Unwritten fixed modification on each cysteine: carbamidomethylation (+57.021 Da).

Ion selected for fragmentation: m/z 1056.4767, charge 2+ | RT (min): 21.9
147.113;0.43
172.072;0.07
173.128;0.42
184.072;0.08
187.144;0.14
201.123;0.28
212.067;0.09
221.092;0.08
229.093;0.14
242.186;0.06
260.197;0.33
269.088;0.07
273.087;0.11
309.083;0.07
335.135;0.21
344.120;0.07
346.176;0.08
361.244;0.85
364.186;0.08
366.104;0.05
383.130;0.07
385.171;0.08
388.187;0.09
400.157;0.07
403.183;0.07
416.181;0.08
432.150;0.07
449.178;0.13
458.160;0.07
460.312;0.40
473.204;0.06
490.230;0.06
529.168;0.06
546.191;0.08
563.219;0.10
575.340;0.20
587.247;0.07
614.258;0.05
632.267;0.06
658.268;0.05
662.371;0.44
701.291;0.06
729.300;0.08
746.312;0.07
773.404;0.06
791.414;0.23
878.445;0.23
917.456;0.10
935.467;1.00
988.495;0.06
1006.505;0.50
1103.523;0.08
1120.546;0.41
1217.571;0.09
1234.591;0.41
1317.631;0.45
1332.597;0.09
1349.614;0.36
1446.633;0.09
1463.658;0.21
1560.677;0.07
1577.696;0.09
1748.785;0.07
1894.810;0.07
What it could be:
  SLYGNNNN[Deamidated]NNAGSESDVTLK, probability 0.95
Formula: C85H134N26O37 | Calculated mass: 2110.9403 Da | Protein: High molecular weight rhoptry protein 2 (RhopH2, C0H571) | Location: 103-122 | Precursor neutral mass: 2110.939 Da | Residues the ladder does not order: S1-L2, G4-N5
Peak identities: 147.113 -> y1 | 172.072 -> int GN | 173.128 -> a2 | 201.123 -> b2 | 221.092 -> int YG | 229.093 -> int NN | 242.186 -> y2-H2O | 260.197 -> y2 | 335.135 -> int YGN | 344.120 -> int NNN[Deamidated] | 346.176 -> b3-H2O | 361.244 -> y3 | 364.186 -> b3 | 400.157 -> int GNNN | 403.183 -> int SDVT | 449.178 -> int YGNN | 458.160 -> int NNNN[Deamidated] | 460.312 -> y4 | 575.340 -> y5 | 632.267 -> b6-NH3 | 662.371 -> y6 | 746.312 -> b7-NH3 | 773.404 -> y7-H2O | 791.414 -> y7 | 878.445 -> y8 | 917.456 -> y9-H2O | 935.467 -> y9 | 988.495 -> y10-H2O | 1006.505 -> y10 | 1103.523 -> y11-NH3 | 1120.546 -> y11 | 1217.571 -> y12-NH3 | 1234.591 -> y12 | 1332.597 -> y13-NH3 | 1349.614 -> y13 | 1446.633 -> y14-NH3 | 1463.658 -> y14 | 1560.677 -> y15-NH3 | 1577.696 -> y15 | 1894.810 -> y18-NH3

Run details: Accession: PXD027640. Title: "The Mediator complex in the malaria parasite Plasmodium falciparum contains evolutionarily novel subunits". The sample was prepared from Plasmodium falciparum 3D7. Sample details: strain: 3D7; genotype: PfMed31 HA-tagged; treatment: bait: PfMed31-HA. The digestion used trypsin. The mass spectrometer was Q Exactive.